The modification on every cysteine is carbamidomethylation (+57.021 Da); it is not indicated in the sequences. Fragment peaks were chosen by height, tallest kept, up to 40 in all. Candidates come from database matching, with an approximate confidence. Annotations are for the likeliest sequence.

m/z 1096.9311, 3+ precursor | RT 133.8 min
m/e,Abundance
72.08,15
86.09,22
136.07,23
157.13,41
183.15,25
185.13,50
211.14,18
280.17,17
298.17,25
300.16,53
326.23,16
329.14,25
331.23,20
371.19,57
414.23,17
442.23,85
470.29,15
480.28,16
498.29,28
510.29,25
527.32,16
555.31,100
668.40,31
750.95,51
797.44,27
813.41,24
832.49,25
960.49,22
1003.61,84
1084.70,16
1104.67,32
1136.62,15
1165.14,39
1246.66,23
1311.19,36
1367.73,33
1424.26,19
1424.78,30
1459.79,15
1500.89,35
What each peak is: {"331.23": "y_3+", "1003.61": "y_9+", "1104.67": "y_10+", "1500.89": "y_14+", "750.95": "y_14++", "832.49": "y_15++", "1136.62": "y_21++", "1165.14": "y_22++", "1246.66": "y_23++", "1311.19": "y_24++", "1367.73": "y_25++", "1424.26": "y_26++", "1459.79": "y_27++", "185.13": "b_2+", "300.16": "b_3+", "371.19": "b_4+", "442.23": "b_5+", "555.31": "b_6+", "668.40": "b_7+", "797.44": "b_8+", "960.49": "b_9+", "813.41": "b_16++", "157.13": "a_2+", "414.23": "a_5+", "527.32": "a_6+", "183.15": "PL-CO internal", "211.14": "PL internal", "498.29": "PLSVT internal", "72.08": "immonium V", "86.09": "immonium L/I", "136.07": "immonium Y"}
Best hit: ALDAALLEYGDSLGHVYPLSVTPIVSYILAK
Match probability: 0.90
Molecular formula: C154H242N34O45; Explained intensity: 85%; Cleavages seen: 14 of 30; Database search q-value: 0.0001; Observed mass: 3287.771 Da; Residues whose order the peaks leave open: A1-L2, D11-V16, P18-V21, P23-I28, L29-K31

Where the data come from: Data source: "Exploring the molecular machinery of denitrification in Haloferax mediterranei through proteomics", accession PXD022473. Origin (species): Haloferax mediterranei ATCC 33500. Experimental condition: strain: R-4 (ATCC 33500); material: membrane fraction (detergent micelles); genotype: wild type; treatment: anaerobic with 50 mM nitrate (denitrifying); time: 6 days anaerobic incubation; medium: 20% salt water with 0.5% yeast extract; extract: Triton X-100 solubilised membrane proteins; method: reversed-phase peptide LC, positive ESI QTOF, Auto MS/MS. The proteins had been digested by trypsin. Fragmentation was done with CID.